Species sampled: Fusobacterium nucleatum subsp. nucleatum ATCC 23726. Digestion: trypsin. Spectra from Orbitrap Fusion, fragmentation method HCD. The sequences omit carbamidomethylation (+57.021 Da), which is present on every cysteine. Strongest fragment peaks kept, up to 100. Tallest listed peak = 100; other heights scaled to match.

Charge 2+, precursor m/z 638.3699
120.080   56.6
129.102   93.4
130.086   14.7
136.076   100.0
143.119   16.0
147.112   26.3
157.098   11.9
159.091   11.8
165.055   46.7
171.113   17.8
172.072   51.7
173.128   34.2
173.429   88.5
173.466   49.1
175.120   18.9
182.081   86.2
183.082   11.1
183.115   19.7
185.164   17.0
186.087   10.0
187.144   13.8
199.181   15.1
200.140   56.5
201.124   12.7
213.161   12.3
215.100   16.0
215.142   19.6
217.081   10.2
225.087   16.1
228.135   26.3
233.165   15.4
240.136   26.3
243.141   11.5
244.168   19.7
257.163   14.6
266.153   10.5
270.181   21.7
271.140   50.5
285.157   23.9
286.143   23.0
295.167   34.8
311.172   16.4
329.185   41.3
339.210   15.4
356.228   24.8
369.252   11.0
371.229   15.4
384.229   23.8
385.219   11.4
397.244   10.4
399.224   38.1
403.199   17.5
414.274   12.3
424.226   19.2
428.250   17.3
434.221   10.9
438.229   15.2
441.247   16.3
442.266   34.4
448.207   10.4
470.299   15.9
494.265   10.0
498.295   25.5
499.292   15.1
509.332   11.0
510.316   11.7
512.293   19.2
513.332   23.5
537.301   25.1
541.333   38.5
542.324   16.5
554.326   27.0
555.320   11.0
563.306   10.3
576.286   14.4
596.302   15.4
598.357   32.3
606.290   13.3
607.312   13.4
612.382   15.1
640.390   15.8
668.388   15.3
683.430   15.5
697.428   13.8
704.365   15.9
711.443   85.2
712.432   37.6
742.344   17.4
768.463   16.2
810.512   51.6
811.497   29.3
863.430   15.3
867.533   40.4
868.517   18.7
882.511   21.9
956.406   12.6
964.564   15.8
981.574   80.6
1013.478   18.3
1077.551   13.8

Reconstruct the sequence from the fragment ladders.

Precursor (2+) at m/z 638.3699: neutral mass 1274.725 Da.

b-ion ladder, read starting at the N-terminus, from a single proton (1.007):
b2 200.140: +199.133 = tentatively A + K, order unknown
b3 329.185: +129.045 = E
b4 442.266: +113.081 = L/I
b5 541.333: +99.067 = V
b6 598.357: +57.024 = G
b7 711.443: +113.086 = L/I
b8 810.512: +99.069 = V
b9 867.533: +57.021 = G
b10 981.574: +114.041 = N
How far from the last b ion to MH+ minus water? 276.15 = tentatively L/I + Y, order unknown

So far the sequence reads {199.133}ELVGLVGN{276.15}, with masses in place of the unread parts. Mass does not tell L from I, so L stands for either.

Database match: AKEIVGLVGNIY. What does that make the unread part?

199.133 = AK (calculated 199.132)
276.15 = IY (calculated 276.147)
Its calculated mass is 1274.723 Da, and the precursor gives 1274.725.

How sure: secure, 99%
Fragment annotation:
182.081: y1
295.167: y2
200.140: b2
329.185: b3
442.266: b4
541.333: b5
598.357: b6
711.443: b7
356.228: b7(2+)
810.512: b8
867.533: b9
981.574: b10
183.115: b2-17
311.172: b3-18
397.244: b8-17(2+)
414.274: a4
270.181: internal-IVG
271.140: internal-VGN
285.157: internal-GNI
369.252: internal-VGLV
371.229: internal-KEI
399.224: internal-EIVG
470.299: internal-KEIV
136.076: immonium Y